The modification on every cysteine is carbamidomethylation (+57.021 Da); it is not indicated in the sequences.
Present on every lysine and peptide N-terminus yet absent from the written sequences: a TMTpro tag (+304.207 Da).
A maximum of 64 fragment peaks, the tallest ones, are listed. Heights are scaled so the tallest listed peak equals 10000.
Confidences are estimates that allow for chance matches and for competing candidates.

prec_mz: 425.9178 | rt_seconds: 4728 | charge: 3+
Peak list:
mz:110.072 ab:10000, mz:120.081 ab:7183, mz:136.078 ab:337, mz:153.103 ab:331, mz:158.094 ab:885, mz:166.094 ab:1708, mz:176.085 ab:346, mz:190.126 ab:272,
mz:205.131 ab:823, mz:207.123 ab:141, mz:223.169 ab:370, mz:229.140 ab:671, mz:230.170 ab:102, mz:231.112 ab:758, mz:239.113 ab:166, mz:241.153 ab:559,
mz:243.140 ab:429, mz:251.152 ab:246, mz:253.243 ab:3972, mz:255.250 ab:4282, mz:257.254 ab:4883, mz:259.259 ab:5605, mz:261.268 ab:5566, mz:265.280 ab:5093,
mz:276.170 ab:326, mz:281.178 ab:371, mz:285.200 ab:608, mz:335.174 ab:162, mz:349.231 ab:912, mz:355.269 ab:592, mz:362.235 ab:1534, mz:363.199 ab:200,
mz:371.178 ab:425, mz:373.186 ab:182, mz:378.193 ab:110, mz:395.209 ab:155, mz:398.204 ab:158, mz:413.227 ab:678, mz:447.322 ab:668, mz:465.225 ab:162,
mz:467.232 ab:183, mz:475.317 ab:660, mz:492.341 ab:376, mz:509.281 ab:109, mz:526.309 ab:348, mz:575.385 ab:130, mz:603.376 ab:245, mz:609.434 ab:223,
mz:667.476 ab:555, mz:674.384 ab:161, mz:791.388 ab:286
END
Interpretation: GLQFLHTR, fairly high
Mods: only the fixed ones; Elemental formula: C52[13C]7H95N15[15N]2O14; Bond coverage: 6 of 7; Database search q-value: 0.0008; Neutral mass: 1274.732 Da; Order not fixed by the main ion series: T7-R8
Labelled peaks: 110.072 = imm(H); 120.081 = imm(F); 362.235 = b1; 158.094 = y1-NH3; 413.227 = y3; 447.322 = a2; 475.317 = b2; 526.309 = y4; 276.170 = y2; 603.376 = b3; 395.209 = y3-H2O; 575.385 = a3; 509.281 = y4-NH3

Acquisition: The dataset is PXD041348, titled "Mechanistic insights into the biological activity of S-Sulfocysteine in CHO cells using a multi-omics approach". The origin of the sample is Cricetulus griseus. The sample: run type: fraction series; strain: CHO-K1 GS; material: cells; extract: tryptic peptides, high pH reversed-phase fraction; fraction: fraction 4. Digestion of the proteins employed trypsin. Instrument used: timsTOF Pro.